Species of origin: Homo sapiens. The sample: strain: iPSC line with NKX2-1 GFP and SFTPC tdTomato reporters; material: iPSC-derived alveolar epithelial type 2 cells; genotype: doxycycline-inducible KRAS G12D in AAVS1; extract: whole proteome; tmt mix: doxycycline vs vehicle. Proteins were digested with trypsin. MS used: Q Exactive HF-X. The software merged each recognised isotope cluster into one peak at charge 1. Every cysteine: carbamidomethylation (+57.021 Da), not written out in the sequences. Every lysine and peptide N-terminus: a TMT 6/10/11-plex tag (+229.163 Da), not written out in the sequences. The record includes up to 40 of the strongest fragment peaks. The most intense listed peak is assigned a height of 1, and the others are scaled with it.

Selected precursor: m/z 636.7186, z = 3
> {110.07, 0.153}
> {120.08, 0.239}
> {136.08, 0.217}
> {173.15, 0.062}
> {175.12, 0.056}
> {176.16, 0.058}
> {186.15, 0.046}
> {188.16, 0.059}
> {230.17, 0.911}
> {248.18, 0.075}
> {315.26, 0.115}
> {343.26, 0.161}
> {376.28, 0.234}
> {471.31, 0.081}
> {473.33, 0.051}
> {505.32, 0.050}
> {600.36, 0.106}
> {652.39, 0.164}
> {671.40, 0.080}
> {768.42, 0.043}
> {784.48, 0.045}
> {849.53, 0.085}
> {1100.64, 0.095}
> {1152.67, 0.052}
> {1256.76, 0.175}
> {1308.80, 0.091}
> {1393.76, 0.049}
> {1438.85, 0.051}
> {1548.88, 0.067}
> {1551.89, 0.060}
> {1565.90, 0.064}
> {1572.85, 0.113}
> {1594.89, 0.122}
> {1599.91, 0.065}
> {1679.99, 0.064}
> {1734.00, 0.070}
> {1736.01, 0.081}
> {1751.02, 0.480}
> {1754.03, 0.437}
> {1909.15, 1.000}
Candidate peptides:
#1 LQEALKDFEK, 99%
Theoretical neutral mass: 1907.1336 Da; Mass error: +0.2 ppm; Share of listed intensity explained: 41%; Backbone bonds with an ion: 8 of 9; Source protein: Serine/threonine-protein phosphatase 4 regulatory subunit 2 (PPP4R2, Q9NY27); Taxon: Homo sapiens; Stretches of unproven order: K6-D7
Fragment matches: F immonium = 120.08 | intact tag = 230.17 | a1 = 315.26 | b1 = 343.26 | y1 = 376.28 | b2 = 471.31 | y2 = 505.32 | b3 = 600.36 | y3 = 652.39 | b4 = 671.40 | b5 = 784.48 | b7 = 1256.76 | y7 = 1308.80 | y9-NH3 = 1548.88 | y9 = 1565.90